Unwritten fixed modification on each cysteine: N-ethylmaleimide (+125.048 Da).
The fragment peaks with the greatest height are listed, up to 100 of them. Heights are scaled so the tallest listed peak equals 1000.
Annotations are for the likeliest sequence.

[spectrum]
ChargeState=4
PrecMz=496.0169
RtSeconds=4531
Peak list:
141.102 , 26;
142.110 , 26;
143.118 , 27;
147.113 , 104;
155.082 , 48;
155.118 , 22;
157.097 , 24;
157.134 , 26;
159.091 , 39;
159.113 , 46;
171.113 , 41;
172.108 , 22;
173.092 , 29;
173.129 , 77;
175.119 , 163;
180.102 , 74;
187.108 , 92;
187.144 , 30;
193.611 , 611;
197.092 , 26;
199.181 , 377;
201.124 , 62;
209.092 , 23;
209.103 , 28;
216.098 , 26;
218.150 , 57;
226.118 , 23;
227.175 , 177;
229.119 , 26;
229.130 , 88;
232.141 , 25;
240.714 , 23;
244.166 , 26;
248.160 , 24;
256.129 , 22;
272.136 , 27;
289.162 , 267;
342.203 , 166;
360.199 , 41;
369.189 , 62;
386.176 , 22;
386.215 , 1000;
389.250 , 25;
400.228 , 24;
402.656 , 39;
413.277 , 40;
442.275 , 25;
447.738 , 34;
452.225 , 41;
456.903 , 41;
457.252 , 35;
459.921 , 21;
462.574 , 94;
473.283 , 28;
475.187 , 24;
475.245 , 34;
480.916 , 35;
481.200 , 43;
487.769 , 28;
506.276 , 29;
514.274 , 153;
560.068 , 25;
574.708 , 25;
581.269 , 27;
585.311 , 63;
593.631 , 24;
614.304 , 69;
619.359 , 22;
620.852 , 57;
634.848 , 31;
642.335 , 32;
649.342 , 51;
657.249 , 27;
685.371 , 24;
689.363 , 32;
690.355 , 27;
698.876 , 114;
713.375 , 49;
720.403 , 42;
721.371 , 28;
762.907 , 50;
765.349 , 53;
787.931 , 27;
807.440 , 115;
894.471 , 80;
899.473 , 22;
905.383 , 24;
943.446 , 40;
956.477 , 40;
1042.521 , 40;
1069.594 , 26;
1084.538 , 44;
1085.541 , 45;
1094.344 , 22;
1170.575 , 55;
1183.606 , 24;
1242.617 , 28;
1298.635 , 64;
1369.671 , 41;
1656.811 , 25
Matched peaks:
mz,ion
386.215,y4+
193.611,y4++
199.181,a2+
289.162,y3+
227.175,b2+
342.203,b3+
175.119,y1+
514.274,y6+
698.876,b14++
229.130,y5++
585.311,y7+
201.124,int. LD-CO
369.189,y4-NH3+
762.907,b16++
713.375,y9+
155.082,int. PG
171.113,int. AV
457.252,y5+
642.335,y8+
634.848,b12++
272.136,y3-NH3+
143.118,int. AV-CO
229.119,int. LD
232.141,y2+
226.118,int. GAP
Hits:
1. LLDVDKKGNDAVAGAGAPGGR: 0.99
PTMs: none | Formula: C83H141N27O29 | Calculated mass: 1980.0389 Da | Precursor error: -0.2 ppm | Explained intensity: 57% | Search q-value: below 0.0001 | Measured neutral mass: 1980.038 Da | Order taken from the database: V4-V12

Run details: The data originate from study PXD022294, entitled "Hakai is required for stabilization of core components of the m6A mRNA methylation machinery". Biological source: Drosophila melanogaster. Conditions of this sample: strain: S2R+; material: cells; genotype: control knockdown (lacZ dsRNA). Digestion was done with trypsin. Acquired on Q Exactive Plus with HCD.